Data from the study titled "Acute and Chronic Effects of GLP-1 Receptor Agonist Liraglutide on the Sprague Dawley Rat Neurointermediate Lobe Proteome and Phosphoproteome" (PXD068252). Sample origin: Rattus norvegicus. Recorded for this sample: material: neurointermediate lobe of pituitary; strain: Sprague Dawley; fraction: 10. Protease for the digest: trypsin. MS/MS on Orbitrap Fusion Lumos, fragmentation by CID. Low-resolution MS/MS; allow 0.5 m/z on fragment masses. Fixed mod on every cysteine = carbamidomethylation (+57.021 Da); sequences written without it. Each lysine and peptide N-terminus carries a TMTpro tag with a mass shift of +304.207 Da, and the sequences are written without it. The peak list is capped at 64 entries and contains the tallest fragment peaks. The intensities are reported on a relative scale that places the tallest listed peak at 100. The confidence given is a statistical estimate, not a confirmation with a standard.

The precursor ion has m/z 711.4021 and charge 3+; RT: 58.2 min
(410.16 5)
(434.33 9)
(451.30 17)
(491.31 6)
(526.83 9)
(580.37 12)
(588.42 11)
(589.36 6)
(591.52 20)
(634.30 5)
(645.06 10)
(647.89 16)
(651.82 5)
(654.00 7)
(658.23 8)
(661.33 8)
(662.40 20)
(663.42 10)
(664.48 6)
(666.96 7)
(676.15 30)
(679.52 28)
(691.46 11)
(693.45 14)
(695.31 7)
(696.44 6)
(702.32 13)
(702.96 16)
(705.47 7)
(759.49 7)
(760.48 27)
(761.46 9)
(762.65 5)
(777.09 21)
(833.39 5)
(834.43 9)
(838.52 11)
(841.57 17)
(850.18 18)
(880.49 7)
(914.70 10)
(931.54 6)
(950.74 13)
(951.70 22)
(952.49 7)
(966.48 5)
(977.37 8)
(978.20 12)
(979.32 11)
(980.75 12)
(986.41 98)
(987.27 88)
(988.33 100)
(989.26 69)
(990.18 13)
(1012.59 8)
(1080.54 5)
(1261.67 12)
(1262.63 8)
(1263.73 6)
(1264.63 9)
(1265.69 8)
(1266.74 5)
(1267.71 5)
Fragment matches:
* 451.30 = y1 +K
* 580.37 = y2 +E
* 838.52 = y4 +EE
* 951.70 = y5 +L
* 1080.54 = y6 +E
* 850.18 = y9^2 +GKE
* 434.33 = b1 +E
* 491.31 = b2 +G
* 526.83 = b4^2 +KE
* 591.52 = b5^2 +E
* 647.89 = b6^2 +L
* 777.09 = b8^2 +EE
* 691.46 = y3-H2O
Assignment: EGKEELEEEK
Confidence: firm
Theoretical neutral mass: 2131.1830 Da; Precursor error: +0.7 ppm; Matched intensity: 18%; Backbone bonds with an ion: 7 of 9; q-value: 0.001; Source protein: Rhomboid-related protein 2 (Rhbdl2, A0ABK0LN46); Location: 19-28; Protein's organism: Rattus norvegicus; Precursor neutral mass: 2131.184 Da